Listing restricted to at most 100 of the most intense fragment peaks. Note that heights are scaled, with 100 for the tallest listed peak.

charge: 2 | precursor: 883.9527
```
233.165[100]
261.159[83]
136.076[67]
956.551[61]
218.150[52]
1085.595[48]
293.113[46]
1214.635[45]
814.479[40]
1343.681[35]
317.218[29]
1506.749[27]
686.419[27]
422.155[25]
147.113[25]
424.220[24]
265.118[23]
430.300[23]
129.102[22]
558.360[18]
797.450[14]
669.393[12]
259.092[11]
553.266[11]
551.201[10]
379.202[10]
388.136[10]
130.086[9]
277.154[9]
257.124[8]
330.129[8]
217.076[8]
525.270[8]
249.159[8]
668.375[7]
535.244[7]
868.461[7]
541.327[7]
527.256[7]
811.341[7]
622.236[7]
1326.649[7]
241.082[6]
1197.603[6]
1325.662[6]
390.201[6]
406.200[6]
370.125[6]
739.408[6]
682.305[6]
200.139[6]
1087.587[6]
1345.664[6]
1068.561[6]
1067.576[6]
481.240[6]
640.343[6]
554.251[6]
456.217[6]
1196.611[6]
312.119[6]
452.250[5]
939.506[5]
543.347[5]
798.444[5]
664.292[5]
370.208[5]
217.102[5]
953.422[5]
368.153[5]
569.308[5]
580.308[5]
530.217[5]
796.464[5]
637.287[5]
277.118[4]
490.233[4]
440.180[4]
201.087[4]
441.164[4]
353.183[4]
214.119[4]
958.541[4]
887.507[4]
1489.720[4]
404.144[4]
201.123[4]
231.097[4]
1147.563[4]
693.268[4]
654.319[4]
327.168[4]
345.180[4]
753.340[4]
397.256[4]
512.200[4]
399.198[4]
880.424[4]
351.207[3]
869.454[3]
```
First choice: FLYEEEAAQQQLVAK (prob. 0.99)
Matched intensity: 81%
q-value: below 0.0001
Protein match: 3'-5' exoribonuclease HELZ2 (Helz2, E9QAM5)
Position in protein: 595-609
Order taken from the database: F1-L2
Peak labels: 129.102 -> y1-H2O, 130.086 -> y1-NH3, 136.076 -> immonium Y, 147.113 -> y1, 200.139 -> y2-H2O, 201.087 -> EA internal, 201.123 -> y2-NH3, 218.150 -> y2, 231.097 -> EE-CO internal, 233.165 -> a2, 241.082 -> EE-H2O internal, 249.159 -> LY-CO internal, 257.124 -> QQ internal, 259.092 -> EE internal, 261.159 -> b2, 265.118 -> YE-CO internal, 277.154 -> LY internal, 293.113 -> YE internal, 312.119 -> EEA-H2O internal, 317.218 -> y3, 330.129 -> EEA internal, 370.125 -> EEE-H2O internal, 370.208 -> QQL internal, 388.136 -> EEE internal, 399.198 -> AAQQ internal, 404.144 -> YEE-H2O internal, 406.200 -> LYE internal, 422.155 -> YEE internal, 424.220 -> b3, 430.300 -> y4, 456.217 -> AQQQ internal, 525.270 -> a4, 551.201 -> YEEE internal, 553.266 -> b4, 558.360 -> y5, 664.292 -> b5-H2O, 669.393 -> y6-NH3, 682.305 -> b5, 686.419 -> y6, 797.450 -> y7-NH3, 814.479 -> y7, 953.422 -> b8, 956.551 -> y9, 1067.576 -> y10-H2O, 1068.561 -> y10-NH3, 1085.595 -> y10, 1197.603 -> y11-NH3, 1214.635 -> y11, 1325.662 -> y12-H2O, 1326.649 -> y12-NH3, 1343.681 -> y12, 1489.720 -> y13-NH3, 1506.749 -> y13

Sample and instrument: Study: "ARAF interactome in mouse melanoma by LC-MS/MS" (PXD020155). Organism: Mus musculus. Sample conditions: strain: NRAS-mutated mouse melanoma cells; material: cultured melanoma cells; medium: HAM F-12 with 10% fetal bovine serum; extract: anti-ARAF immunoprecipitation, on-bead tryptic digest. The protease here was trypsin. MS instrument: Q Exactive HF-X | fragmentation: HCD.